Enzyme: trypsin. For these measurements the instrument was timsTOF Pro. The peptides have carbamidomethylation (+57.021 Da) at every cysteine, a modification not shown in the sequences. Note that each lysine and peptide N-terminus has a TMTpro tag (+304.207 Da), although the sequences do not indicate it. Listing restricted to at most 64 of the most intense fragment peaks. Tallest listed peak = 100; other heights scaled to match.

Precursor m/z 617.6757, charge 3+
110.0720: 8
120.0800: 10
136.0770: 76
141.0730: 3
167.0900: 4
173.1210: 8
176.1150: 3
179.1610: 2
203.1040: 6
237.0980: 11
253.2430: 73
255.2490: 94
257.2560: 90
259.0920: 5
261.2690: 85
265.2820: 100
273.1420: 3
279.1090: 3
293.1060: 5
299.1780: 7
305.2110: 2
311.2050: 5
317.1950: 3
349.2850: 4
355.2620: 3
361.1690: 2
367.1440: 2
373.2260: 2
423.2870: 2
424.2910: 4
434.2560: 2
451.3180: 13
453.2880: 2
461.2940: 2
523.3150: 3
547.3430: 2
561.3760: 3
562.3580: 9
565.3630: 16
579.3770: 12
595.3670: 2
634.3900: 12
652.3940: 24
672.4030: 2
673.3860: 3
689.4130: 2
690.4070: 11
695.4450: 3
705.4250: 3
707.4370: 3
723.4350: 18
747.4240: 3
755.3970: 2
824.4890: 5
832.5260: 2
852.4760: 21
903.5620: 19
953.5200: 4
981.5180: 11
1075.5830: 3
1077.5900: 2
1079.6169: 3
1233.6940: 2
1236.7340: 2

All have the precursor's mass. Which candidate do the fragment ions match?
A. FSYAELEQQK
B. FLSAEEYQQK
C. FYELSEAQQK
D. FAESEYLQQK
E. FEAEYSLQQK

B fits best. Matched b and y ions stand at 3 for A, 8 for B, 3 for C, 4 for D and 3 for E.

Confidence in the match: firm
Marked peaks:
451.3180 y1
579.3770 y2
707.4370 y3
565.3630 b2
652.3940 b3
723.4350 b4
852.4760 b5
981.5180 b6
690.4070 y3-17
634.3900 b3-18
705.4250 b4-18
424.2910 a1
953.5200 a6
120.0800 Imm-F
136.0770 Imm-Y
305.2110 intact tag